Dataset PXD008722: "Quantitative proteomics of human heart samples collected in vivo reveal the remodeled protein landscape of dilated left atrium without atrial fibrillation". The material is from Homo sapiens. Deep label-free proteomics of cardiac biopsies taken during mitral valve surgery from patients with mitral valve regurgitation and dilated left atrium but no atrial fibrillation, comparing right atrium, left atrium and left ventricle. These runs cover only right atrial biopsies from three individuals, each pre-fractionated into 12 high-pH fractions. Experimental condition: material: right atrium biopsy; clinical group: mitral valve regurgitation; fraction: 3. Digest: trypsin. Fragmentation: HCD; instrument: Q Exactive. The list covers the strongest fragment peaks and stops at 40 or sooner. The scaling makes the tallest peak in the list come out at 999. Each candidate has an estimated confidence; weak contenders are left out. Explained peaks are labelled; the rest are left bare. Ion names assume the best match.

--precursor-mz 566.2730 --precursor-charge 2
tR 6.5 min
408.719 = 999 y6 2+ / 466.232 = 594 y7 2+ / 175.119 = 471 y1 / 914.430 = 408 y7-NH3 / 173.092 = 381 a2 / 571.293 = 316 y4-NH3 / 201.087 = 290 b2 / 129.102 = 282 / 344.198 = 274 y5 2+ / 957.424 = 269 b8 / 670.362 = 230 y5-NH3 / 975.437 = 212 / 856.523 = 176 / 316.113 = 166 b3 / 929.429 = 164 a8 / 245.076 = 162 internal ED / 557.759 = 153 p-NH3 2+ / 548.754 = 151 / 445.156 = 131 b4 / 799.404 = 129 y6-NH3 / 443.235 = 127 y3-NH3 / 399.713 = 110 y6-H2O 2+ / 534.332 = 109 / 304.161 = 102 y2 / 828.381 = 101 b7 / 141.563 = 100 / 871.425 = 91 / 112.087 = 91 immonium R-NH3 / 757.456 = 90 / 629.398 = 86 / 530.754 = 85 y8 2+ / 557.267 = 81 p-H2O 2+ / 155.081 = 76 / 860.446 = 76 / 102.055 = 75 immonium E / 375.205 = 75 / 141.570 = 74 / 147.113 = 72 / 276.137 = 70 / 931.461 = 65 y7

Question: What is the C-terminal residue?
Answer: That is arginine (R).

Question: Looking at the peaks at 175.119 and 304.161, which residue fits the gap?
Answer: The peaks are 129.042 apart, matching glutamate (E) with residue mass 129.043.

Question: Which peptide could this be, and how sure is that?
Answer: AEDEVQRER
Posterior probability: 99%
Lower-ranked matches: none in contention
Another precursor seems to contribute: M[Oxidation]KVQGSPLKK, charge 2, m/z 566.33; its peaks: y1 147.113, b2 276.137, b3 375.205, y6 629.398, y7 757.456, y8 856.523